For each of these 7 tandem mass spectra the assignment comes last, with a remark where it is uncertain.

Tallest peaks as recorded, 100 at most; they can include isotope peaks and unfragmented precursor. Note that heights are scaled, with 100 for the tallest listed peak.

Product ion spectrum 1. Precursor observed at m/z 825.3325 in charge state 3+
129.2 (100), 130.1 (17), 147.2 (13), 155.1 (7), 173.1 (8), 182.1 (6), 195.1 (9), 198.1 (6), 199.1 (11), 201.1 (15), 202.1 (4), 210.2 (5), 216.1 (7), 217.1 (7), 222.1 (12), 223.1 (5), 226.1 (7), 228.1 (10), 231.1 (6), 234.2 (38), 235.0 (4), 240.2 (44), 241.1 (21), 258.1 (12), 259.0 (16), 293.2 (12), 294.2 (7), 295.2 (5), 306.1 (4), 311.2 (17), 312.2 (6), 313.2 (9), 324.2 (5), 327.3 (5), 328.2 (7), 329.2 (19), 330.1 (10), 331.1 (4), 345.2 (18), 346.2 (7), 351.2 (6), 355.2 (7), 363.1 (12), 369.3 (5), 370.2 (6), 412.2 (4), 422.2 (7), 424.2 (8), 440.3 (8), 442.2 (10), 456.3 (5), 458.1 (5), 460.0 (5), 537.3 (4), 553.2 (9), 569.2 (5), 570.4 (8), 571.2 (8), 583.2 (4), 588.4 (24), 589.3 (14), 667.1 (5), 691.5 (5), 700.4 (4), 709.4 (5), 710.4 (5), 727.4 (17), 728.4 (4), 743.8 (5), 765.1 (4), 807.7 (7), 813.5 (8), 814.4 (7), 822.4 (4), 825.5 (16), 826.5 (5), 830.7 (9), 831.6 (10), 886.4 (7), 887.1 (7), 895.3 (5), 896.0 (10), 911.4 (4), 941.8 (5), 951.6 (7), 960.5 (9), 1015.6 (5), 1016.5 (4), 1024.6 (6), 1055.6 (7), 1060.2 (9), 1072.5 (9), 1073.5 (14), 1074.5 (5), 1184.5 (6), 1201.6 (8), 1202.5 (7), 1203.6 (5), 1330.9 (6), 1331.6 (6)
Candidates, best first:
#1 EKAEEEGGSEEEGSDRS(ph)PQESK, probability 95%
Modifications: phosphorylation on S17; Cleavages seen: 6 of 21; Taxon: Mus musculus; Observed mass: 2472.976 Da
Matched peaks:
129.2 → y1-H2O
240.2 → b2-H2O
234.2 → y2
588.4 → y5 or b11++
329.2 → b3
345.2 → y3-H2O
311.2 → b3-H2O
1073.5 → y19++
147.2 → y1
363.1 → y3
258.1 → b2
1072.5 → y10-H3PO4
1060.2 → y20-H3PO4++
1201.6 → y11-H3PO4
813.5 → y7-H3PO4
570.4 → y5-H2O or b5-NH3
1202.5 → y11-H3PO4 M+1
182.1 → y3++
1015.6 → y9-H3PO4
1016.5 → y9-H3PO4 M+1
911.4 → y7

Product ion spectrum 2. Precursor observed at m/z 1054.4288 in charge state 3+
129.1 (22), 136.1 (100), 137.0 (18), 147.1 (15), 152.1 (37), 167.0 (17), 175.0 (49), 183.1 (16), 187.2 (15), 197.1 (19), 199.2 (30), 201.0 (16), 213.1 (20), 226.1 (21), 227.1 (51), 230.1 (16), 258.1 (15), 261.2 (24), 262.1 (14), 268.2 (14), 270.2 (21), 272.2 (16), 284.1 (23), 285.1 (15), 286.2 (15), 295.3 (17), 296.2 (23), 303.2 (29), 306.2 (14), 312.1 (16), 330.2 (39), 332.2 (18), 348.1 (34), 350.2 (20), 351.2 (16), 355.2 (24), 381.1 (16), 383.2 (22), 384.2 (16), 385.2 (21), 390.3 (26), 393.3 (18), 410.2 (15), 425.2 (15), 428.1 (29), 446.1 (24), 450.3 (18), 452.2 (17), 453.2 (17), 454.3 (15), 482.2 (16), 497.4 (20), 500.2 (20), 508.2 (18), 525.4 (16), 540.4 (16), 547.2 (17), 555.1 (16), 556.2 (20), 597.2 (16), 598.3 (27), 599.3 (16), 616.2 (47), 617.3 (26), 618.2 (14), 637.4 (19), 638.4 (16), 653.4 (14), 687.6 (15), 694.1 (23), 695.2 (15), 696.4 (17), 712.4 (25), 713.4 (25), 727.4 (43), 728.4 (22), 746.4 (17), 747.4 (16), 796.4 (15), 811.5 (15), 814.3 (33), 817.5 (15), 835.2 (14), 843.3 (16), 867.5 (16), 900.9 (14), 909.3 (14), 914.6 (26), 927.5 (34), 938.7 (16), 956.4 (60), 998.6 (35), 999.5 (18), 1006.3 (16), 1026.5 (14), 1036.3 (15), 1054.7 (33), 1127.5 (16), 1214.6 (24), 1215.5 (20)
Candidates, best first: unknown
Observed mass: 3160.265 Da

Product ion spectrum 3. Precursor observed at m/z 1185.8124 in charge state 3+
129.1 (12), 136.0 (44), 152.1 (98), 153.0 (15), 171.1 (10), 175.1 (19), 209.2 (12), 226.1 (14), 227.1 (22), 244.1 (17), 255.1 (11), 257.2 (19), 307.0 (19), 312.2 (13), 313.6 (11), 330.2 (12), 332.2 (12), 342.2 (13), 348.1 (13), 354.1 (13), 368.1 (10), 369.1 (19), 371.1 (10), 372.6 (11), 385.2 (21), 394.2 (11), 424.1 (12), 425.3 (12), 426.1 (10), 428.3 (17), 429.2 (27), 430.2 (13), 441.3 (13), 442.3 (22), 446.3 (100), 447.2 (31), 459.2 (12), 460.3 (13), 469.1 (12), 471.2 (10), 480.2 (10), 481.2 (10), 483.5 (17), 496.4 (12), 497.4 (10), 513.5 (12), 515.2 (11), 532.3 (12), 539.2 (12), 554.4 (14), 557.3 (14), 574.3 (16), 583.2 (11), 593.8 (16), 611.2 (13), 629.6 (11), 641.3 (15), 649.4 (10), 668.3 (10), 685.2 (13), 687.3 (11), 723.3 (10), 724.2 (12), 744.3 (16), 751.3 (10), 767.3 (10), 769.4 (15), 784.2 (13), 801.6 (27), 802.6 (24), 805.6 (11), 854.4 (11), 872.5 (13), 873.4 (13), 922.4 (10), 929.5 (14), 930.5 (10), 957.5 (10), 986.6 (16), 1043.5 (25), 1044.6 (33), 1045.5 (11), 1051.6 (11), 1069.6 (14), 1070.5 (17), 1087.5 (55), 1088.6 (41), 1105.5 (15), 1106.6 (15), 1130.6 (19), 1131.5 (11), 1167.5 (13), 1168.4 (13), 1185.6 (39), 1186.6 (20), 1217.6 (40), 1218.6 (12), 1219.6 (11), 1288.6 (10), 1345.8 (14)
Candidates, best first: unknown
Observed mass: 3554.415 Da

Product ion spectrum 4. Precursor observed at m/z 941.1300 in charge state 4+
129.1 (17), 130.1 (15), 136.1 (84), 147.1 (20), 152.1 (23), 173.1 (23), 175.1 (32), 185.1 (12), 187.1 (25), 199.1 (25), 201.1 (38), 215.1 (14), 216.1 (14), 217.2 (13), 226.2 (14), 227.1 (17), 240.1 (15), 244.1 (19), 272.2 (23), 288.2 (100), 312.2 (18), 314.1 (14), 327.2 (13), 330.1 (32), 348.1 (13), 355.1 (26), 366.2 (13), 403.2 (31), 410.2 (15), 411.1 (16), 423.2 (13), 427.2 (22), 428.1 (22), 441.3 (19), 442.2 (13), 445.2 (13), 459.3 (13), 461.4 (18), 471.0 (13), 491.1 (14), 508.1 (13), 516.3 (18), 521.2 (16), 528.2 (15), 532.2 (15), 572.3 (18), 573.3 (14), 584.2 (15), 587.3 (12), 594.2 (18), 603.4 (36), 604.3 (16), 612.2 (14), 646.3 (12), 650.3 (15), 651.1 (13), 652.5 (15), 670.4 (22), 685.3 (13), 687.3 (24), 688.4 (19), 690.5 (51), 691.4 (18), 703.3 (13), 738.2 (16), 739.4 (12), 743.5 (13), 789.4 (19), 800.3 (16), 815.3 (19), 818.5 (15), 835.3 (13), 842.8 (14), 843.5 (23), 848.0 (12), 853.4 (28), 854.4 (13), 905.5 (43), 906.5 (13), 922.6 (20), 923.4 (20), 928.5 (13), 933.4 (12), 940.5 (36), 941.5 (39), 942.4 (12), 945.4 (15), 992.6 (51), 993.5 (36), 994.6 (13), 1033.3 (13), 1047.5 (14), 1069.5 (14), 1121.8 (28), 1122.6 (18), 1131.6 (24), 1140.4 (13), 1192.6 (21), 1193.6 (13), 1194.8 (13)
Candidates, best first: no peptide assigned
Observed mass: 3760.491 Da

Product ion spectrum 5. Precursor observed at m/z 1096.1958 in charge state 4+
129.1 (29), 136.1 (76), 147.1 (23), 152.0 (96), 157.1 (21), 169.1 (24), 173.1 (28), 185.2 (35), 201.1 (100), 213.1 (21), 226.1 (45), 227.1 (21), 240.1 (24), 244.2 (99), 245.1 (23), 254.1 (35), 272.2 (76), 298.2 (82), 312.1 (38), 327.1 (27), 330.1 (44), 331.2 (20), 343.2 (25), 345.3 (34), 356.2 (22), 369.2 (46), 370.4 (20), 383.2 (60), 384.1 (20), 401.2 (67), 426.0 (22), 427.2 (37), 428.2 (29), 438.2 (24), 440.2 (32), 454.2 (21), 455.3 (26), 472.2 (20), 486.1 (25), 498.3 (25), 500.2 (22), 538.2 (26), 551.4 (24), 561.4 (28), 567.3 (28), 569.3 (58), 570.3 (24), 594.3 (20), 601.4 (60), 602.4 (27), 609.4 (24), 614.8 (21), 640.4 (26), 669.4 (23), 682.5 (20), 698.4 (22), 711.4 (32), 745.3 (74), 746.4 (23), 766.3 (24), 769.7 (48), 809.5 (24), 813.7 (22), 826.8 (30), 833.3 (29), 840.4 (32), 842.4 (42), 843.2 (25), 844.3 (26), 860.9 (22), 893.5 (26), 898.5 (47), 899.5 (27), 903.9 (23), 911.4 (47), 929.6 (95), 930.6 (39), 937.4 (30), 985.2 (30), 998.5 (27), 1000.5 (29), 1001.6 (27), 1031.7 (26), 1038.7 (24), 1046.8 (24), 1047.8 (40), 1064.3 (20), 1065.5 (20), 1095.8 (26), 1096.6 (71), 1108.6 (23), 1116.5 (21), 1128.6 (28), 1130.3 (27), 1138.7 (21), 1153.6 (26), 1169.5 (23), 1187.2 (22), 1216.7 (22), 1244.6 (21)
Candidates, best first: not identified
Observed mass: 4380.754 Da

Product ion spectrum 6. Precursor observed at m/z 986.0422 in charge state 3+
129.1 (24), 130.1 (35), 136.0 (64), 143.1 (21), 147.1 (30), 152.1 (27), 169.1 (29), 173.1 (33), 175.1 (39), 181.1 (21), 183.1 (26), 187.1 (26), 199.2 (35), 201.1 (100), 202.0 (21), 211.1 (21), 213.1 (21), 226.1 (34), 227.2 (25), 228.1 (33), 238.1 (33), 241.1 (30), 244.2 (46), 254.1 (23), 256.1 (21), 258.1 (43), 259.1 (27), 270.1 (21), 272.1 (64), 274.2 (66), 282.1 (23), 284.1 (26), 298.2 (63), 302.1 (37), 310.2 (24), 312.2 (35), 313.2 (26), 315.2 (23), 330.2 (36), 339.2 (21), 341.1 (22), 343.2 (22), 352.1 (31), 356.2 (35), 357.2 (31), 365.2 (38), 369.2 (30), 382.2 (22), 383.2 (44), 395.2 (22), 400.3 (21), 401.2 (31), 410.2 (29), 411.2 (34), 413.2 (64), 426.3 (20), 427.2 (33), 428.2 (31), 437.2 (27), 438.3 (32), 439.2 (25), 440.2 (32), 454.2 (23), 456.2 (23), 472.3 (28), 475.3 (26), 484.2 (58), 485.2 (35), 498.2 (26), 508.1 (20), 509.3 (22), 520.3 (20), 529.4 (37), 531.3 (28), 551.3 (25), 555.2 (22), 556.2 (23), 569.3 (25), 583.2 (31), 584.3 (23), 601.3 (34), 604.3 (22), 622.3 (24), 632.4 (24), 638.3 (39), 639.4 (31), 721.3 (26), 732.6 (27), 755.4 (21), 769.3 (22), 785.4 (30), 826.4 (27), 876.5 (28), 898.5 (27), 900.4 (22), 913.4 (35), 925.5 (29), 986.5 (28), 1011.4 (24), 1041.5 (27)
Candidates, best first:
#1 EAAEAEPAEPSS(ph)PAAEAEGASAS(ph)STSS(ph)PK, probability 65%
#2 EAAEAEPAEPS(ph)SPAAEAEGASAS(ph)STSS(ph)PK, probability 20%
#3 EAAEAEPAEPSS(ph)PAAEAEGAS(ph)ASSTSS(ph)PK, probability 5%
The doubt is over which residue is modified.
Taxon: Mus musculus; Observed mass: 2955.105 Da
Matched peaks, assuming the first:
201.1 → b2
272.1 → b3
244.2 → y2 or a3
383.2 → b4-H2O
913.4 → y9-H3PO4
411.2 → y3
601.3 → b6
173.1 → a2
401.2 → b4
583.2 → b6-H2O
147.1 → y1
472.3 → b5
1041.5 → y11-H3PO4
826.4 → y8-H3PO4
898.5 → b9
183.1 → b2-H2O
721.3 → y15-H3PO4++
498.2 → y4
1011.4 → y9
129.1 → y1-H2O
254.1 → b3-H2O
454.2 → b5-H2O
769.3 → b8
900.4 → b18-H2O++
400.3 → y4-H3PO4
755.4 → y7-H3PO4

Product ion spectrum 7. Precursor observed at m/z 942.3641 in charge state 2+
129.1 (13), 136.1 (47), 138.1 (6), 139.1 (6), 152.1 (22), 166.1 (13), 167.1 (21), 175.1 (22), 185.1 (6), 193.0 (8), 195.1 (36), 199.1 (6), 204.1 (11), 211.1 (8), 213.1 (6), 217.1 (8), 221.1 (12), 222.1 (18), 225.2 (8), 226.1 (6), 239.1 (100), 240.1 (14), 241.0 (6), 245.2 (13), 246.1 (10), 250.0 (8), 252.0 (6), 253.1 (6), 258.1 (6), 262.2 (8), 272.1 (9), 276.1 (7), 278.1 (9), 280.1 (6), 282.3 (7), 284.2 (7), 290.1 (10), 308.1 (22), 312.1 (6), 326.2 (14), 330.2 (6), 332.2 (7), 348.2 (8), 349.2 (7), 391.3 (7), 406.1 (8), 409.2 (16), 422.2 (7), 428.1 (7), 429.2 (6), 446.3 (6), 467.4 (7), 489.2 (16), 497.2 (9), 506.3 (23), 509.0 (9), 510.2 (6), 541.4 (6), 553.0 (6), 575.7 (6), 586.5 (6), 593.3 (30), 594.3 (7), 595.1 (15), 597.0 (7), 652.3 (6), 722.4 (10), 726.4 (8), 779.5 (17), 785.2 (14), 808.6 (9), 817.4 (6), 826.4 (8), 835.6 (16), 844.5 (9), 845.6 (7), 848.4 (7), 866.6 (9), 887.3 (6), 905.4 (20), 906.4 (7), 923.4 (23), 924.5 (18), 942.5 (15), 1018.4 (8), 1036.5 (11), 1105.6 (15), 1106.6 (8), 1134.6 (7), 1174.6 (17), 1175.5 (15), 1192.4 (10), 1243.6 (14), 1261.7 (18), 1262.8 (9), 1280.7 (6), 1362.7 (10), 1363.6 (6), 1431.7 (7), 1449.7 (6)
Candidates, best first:
#1 THSTS(ph)S(ph)SIGSGESPFSR, probability 35%
#2 THSTS(ph)SS(ph)IGSGESPFSR, probability 15%
#3 THS(ph)TSS(ph)SIGSGESPFSR, probability 10%
#4 THST(ph)SS(ph)SIGSGESPFSR, probability 5%
#5 another sequence or form, probability 35%
The doubt is over which residue is modified.
Observed mass: 1882.714 Da
Matched peaks, assuming the first:
239.1 → b2
593.3 → y5
923.4 → y9
506.3 → y4
175.1 → y1
308.1 → b3-H2O
905.4 → y9-H2O
222.1 → b2-NH3
779.5 → y7
409.2 → y3 or b4-H2O
489.2 → y4-NH3
1105.6 → y11-H2O
326.2 → b3
221.1 → b2-H2O
1036.5 → y10
722.4 → y6
262.2 → y2
1018.4 → b9
1106.6 → y11-H2O M+1
211.1 → a2
848.4 → y8-H2O
391.3 → y3-H2O

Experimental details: The sample material stems from Mus musculus. The instrument used was Orbitrap Fusion Lumos. Low-resolution MS/MS; allow 0.5 m/z on fragment masses.